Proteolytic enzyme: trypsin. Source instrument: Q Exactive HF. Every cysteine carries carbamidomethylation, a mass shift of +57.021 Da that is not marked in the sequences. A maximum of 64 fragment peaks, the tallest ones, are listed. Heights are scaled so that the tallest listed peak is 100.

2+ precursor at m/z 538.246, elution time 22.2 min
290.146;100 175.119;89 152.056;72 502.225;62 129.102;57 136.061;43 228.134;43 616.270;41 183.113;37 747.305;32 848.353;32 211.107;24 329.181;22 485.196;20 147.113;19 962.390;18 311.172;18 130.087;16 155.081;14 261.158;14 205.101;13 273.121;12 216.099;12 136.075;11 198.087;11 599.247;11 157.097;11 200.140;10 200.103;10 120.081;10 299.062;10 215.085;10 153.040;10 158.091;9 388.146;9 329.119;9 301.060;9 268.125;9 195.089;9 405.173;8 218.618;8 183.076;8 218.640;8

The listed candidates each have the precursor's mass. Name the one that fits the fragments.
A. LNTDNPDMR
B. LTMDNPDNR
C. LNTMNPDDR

The answer is C. Match counts for b and y ions: 6 for A, 2 for B and 10 for C.

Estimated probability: 99%
Matched peaks:
* 175.119 = y1
* 290.146 = y2
* 405.173 = y3
* 502.225 = y4
* 616.270 = y5
* 747.305 = y6
* 848.353 = y7
* 962.390 = y8
* 228.134 = b2
* 329.181 = b3
* 158.091 = y1-NH3
* 273.121 = y2-NH3
* 388.146 = y3-NH3
* 485.196 = y4-NH3
* 599.247 = y5-NH3
* 211.107 = b2-NH3
* 311.172 = b3-H2O
* 200.140 = a2
* 198.087 = internal NT-H2O
* 216.099 = internal NT